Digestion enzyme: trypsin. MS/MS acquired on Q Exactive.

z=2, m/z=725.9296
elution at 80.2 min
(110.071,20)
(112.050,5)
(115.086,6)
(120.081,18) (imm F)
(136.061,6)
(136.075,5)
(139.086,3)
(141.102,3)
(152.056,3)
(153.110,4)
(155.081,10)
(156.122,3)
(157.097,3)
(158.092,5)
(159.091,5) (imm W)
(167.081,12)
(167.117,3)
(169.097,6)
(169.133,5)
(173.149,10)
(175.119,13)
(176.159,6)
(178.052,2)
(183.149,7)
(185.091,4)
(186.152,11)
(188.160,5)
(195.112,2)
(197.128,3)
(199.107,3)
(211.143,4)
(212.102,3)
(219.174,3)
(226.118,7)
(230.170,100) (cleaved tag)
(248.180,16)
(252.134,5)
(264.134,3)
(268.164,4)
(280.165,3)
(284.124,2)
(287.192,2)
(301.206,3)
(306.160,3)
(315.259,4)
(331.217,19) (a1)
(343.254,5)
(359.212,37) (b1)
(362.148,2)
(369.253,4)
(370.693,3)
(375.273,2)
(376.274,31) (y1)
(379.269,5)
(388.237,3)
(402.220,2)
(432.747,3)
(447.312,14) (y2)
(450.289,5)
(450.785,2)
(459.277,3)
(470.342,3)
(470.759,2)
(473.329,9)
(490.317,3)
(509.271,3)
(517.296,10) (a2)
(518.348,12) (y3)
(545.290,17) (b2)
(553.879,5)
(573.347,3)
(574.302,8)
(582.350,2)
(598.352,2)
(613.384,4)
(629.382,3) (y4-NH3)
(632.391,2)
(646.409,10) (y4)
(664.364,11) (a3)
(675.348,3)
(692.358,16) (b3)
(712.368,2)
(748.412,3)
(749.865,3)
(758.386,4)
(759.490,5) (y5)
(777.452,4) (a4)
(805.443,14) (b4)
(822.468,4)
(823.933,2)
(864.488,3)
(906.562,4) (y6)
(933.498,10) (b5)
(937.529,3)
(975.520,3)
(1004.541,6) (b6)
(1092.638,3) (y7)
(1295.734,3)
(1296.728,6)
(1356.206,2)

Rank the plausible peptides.
[TMT6plex]-EWFLQAAK[TMT6plex] (secure)

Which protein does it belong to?
Glucose-6-phosphate isomerase (GPI, P06744), residues 227 to 234.

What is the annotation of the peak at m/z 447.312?
For m/z 447.312, the assignment is y2: the last 2 residues (AK), charge 1+.

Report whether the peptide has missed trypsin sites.
None.